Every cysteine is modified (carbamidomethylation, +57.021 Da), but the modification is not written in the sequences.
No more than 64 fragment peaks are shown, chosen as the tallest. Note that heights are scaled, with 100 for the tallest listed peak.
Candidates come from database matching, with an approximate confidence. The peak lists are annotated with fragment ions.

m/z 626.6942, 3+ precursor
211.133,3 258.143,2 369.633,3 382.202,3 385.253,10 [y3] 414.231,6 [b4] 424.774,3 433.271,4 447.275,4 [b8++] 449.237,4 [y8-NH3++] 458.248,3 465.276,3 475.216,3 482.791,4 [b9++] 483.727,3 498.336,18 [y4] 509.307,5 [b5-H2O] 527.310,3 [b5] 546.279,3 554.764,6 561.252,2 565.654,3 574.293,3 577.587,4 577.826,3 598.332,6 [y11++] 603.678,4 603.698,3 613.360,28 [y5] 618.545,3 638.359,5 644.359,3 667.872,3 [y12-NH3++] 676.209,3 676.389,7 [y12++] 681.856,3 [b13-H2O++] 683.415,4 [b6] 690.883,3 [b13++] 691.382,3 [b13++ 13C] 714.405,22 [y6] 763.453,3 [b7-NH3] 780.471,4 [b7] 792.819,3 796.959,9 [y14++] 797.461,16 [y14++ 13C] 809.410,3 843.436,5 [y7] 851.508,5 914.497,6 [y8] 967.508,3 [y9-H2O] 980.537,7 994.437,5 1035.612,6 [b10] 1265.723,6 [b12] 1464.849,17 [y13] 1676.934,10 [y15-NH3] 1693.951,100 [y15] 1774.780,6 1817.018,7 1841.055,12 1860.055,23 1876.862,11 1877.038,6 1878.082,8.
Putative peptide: AITQIRPLAAETDIIPR
Estimated confidence: confident
Molecular formula: C83H144N24O25
Precursor mass error: -6.7 ppm
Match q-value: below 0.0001
Observed mass: 1877.061 Da

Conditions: Enzymatic digestion was performed using trypsin.